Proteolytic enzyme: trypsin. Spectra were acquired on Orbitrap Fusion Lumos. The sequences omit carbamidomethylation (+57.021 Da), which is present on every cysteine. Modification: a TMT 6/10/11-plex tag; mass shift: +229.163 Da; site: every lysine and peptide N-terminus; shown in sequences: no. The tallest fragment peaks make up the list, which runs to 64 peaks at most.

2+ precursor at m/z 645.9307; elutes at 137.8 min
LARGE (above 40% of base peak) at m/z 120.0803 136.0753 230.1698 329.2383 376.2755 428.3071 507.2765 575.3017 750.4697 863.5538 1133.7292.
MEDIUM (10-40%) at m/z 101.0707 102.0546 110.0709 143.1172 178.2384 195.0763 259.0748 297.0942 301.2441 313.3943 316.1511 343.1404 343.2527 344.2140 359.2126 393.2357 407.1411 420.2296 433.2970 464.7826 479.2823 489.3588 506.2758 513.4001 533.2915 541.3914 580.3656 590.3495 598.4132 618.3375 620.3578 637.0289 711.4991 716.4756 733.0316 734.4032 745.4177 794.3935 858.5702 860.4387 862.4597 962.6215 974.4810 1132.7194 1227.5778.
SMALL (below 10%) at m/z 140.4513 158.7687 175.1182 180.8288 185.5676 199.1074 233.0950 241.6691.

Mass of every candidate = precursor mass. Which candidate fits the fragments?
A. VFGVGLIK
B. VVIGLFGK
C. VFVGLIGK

Best fit: B
A count of matched b and y ions gives 4 for A, 12 for B and 6 for C.

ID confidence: 0.99
Annotated peaks: {"376.28": "y1", "433.30": "y2", "580.37": "y3", "750.47": "y5", "863.55": "y6", "962.62": "y7", "329.24": "b1", "428.31": "b2", "541.39": "b3", "598.41": "b4", "711.50": "b5", "858.57": "b6", "301.24": "a1", "513.40": "a3", "120.08": "immonium F", "230.17": "whole tag"}